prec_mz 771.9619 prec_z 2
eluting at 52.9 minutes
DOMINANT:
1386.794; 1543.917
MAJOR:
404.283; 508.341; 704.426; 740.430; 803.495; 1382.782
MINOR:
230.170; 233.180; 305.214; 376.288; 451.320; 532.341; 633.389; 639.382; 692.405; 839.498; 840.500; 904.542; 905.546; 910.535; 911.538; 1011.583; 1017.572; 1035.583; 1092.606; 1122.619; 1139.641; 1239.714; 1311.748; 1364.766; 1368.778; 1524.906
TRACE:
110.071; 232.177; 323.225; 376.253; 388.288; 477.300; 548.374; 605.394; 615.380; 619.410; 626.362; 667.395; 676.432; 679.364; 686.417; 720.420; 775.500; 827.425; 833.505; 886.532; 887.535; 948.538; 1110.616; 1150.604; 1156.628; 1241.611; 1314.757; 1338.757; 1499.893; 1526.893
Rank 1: (tmtpro)-VQTAVTMGK(tmtpro) [99%]
Elemental formula: C55[13C]14H121N13[15N]4O19S
Theoretical neutral mass: 1541.9096 Da
Precursor error: -0.3 ppm
Share of listed intensity explained: 44%
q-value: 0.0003
Neutral mass: 1541.909 Da
Order not fixed by the main ion series: none
Labelled peaks: 305.214 [intact tag] | 376.288 [a1] | 404.283 [b1] | 451.320 [y1] | 508.341 [y2] | 532.341 [b2] | 605.394 [a3] | 615.380 [b3-H2O] | 633.389 [b3] | 639.382 [y3] | 676.432 [a4] | 686.417 [b4-H2O] | 704.426 [b4] | 740.430 [y4] | 775.500 [a5] | 803.495 [b5] | 839.498 [y5] | 886.532 [b6-H2O] | 904.542 [b6] | 910.535 [y6] | 911.538 [y6 iso1] | 1011.583 [y7] | 1017.572 [b7-H2O] | 1035.583 [b7] | 1092.606 [b8] | 1122.619 [y8-NH3] | 1139.641 [y8]

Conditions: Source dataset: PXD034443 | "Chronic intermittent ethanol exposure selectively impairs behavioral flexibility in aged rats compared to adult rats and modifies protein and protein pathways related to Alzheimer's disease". Sample: Rattus norvegicus. The digestion used trypsin. Run on Q Exactive HF.